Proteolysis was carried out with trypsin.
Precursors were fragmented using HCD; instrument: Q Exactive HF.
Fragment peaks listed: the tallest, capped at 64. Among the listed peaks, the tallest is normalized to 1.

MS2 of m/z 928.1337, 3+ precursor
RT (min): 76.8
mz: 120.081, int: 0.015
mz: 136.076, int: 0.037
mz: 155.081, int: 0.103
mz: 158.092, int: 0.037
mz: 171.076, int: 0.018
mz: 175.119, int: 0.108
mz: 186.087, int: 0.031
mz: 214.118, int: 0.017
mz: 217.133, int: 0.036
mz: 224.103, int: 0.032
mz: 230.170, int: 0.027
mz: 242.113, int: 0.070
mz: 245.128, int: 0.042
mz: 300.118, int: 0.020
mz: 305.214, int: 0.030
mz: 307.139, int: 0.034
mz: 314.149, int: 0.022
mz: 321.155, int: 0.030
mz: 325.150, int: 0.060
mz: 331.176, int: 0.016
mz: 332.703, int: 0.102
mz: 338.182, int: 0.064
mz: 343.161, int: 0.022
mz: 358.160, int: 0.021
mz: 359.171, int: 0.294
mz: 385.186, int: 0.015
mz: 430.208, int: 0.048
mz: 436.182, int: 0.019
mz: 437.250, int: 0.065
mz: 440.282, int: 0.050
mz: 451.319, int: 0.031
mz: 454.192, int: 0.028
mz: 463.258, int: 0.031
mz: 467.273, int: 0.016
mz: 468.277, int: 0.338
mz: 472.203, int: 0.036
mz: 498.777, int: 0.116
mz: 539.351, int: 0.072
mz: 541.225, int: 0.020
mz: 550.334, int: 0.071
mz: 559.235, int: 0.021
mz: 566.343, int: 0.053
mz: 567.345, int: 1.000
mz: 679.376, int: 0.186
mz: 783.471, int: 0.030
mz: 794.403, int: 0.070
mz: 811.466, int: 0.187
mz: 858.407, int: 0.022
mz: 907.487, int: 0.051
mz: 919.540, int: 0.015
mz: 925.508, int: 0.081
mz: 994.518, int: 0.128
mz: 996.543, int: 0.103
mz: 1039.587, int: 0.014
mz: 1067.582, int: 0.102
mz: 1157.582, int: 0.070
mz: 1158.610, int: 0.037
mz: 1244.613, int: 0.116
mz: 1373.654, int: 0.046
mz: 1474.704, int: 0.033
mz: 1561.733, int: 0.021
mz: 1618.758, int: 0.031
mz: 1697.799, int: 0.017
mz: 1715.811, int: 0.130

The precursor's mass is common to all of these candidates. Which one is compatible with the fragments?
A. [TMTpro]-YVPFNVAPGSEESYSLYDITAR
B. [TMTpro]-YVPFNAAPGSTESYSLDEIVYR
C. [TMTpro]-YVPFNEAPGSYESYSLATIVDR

B fits best. Series b and y, matched ions: 5 for A, 22 for B and 5 for C.

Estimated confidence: confident
Explained peaks: 175.12 -> y1; 338.18 -> y2; 437.25 -> y3; 550.33 -> y4; 679.38 -> y5; 794.40 -> y6; 907.49 -> y7; 994.52 -> y8; 1157.58 -> y9; 1244.61 -> y10; 1373.65 -> y11; 1474.70 -> y12; 1561.73 -> y13; 1618.76 -> y14; 1715.81 -> y15; 858.41 -> y15^2; 468.28 -> b1; 567.35 -> b2; 811.47 -> b4; 925.51 -> b5; 996.54 -> b6; 1067.58 -> b7; 158.09 -> y1-NH3; 321.16 -> y2-NH3; 1697.80 -> y15-H2O; 440.28 -> a1; 539.35 -> a2; 783.47 -> a4; 1039.59 -> a7; 155.08 -> int. PG; 186.09 -> int. NA; 217.13 -> int. PF-CO; 224.10 -> int. PGS-H2O; 242.11 -> int. PGS; 245.13 -> int. PF; 343.16 -> int. PGST; 358.16 -> int. LDE; 359.17 -> int. PFN; 430.21 -> int. PFNA; 472.20 -> int. PGSTE; 559.24 -> int. PGSTES; 120.08 -> imm(F); 136.08 -> imm(Y); 305.21 -> whole tag